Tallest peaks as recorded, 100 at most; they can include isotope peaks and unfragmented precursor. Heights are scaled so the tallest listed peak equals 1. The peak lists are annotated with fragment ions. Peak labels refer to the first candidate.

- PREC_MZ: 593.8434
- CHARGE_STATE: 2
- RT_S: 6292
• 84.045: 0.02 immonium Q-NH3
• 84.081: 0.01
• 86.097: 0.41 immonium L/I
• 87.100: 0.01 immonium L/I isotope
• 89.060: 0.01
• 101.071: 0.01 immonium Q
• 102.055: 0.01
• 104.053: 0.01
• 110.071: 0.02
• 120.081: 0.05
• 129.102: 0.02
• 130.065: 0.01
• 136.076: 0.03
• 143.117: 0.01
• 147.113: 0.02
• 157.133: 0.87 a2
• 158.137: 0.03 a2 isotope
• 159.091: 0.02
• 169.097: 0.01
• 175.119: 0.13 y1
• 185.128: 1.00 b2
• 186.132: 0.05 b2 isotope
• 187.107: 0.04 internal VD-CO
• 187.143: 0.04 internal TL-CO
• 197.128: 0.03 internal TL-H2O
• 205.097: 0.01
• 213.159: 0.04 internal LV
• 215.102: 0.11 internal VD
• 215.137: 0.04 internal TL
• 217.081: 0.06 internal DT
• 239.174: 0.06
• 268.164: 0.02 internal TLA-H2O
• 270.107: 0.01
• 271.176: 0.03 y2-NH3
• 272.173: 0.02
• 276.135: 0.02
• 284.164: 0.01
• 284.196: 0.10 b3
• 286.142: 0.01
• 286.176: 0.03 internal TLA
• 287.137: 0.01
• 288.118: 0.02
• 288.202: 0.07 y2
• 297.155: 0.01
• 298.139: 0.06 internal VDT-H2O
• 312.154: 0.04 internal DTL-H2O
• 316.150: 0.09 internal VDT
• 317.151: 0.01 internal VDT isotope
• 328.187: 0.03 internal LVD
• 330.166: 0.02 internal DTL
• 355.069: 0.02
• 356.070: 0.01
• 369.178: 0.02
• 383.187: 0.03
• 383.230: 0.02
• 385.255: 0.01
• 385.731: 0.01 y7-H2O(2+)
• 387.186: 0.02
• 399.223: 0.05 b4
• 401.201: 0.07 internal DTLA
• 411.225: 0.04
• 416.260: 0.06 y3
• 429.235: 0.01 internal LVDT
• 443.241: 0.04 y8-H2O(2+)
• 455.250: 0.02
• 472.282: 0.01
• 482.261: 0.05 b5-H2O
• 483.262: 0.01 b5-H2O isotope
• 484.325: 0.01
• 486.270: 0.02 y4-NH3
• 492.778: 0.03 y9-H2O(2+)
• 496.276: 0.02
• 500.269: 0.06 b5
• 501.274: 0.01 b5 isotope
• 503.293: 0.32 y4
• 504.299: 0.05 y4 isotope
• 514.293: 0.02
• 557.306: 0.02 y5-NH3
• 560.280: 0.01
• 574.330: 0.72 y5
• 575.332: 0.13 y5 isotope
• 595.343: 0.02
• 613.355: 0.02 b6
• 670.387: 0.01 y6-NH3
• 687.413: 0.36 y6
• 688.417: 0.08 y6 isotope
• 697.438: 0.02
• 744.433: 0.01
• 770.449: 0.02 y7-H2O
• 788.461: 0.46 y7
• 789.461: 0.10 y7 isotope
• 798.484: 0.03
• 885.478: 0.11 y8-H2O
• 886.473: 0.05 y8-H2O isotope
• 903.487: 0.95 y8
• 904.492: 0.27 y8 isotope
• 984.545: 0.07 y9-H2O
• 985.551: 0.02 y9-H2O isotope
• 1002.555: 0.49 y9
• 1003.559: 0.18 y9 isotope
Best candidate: ALVDTLASQIR 99%
Modifications: none
Calculated monoisotopic mass: 1185.6717 Da
Backbone bonds with an ion: 9 of 10
Cleavage: one end was not made by the enzyme
Stretches of unproven order: A1-L2

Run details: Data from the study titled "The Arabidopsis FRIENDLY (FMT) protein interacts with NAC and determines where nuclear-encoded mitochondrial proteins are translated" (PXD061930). The sample is from Arabidopsis thaliana. Recorded for this sample: material: seedlings; time: 8 days growth, 6 h biotin labelling; medium: liquid medium; extract: streptavidin-purified biotinylated proteins, on-bead trypsin digest. Digestion of the proteins employed trypsin. Measurements were performed with Q Exactive Plus as the instrument.